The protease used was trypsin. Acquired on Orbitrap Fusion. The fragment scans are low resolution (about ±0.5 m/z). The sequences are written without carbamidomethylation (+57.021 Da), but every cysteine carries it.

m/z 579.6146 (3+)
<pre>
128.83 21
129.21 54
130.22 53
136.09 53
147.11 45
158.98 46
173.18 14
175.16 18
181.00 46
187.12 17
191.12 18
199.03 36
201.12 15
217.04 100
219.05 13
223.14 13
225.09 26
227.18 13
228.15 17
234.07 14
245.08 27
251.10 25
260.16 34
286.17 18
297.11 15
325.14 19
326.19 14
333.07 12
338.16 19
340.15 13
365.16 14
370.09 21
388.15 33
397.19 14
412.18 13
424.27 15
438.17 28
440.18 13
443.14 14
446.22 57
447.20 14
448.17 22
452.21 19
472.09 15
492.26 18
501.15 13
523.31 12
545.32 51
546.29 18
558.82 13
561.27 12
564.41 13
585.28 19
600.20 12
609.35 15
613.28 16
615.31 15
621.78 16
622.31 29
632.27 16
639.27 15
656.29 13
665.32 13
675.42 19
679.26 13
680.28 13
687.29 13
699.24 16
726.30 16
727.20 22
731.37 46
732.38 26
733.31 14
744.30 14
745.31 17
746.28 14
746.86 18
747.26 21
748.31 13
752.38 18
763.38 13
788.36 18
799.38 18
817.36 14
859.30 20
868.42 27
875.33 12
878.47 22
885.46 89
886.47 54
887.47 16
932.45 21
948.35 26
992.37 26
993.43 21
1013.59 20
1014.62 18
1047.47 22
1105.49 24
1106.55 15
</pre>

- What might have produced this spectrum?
  DEYSHLNFGEVWLK (prob. 99%)

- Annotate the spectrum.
  imm. Y: 136.09
y1: 147.11
imm. W: 158.98
a2: 217.04
b2: 245.08
y2: 260.16
y3: 446.22
y3 13C: 447.20
y4: 545.32
y4 13C: 546.29
y10(2+): 621.78
b5: 632.27
y5-H2O or y11-H2O(2+): 656.29
y11(2+): 665.32
y6: 731.37
y6 13C: 732.38
b6: 745.31
y12(2+): 746.86
b7: 859.30
y7: 878.47
y9: 1105.49
y9 13C: 1106.55

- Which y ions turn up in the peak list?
  y1, y2, y3, y4, y6, y7, y9, y10, y11 and y12.

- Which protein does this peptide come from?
  Aldehyde decarbonylase (Tery_2280, Q112R8), residues 163 to 176.